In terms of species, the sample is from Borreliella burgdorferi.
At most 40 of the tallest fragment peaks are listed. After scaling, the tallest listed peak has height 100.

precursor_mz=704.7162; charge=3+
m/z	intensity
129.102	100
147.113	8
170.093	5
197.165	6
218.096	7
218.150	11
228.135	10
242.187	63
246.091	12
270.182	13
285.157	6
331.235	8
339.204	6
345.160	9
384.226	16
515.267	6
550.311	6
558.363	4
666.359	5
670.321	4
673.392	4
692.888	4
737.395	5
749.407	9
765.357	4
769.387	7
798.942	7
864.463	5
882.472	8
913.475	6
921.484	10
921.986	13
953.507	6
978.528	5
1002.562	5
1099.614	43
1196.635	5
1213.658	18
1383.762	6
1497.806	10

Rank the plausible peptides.
  [Acetyl]-VLNM[Oxidation]VNGLNPSNKDQVLAK: 90%

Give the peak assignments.
147.113,y1
218.150,y2
331.235,y3
558.363,y5
673.392,y6
1002.562,y9
1099.614,y10
550.311,y10²⁺
1213.658,y11
1383.762,y13
1497.806,y14
749.407,y14²⁺
798.942,y15²⁺
129.102,y1-H2O
1196.635,y11-NH3
285.157,NGL internal
384.226,VNGL internal
670.321,PSNKDQ internal

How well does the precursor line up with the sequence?
By calculation the m/z is 704.7088, which means an error of +10.5 ppm.

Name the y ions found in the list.
y1, y2, y3, y5, y6, y9, y10, y11, y13, y14 and y15.

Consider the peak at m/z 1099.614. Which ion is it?
m/z 1099.614 is due to y10, that is, the last 10 residues (PSNKDQVLAK), charge 1+.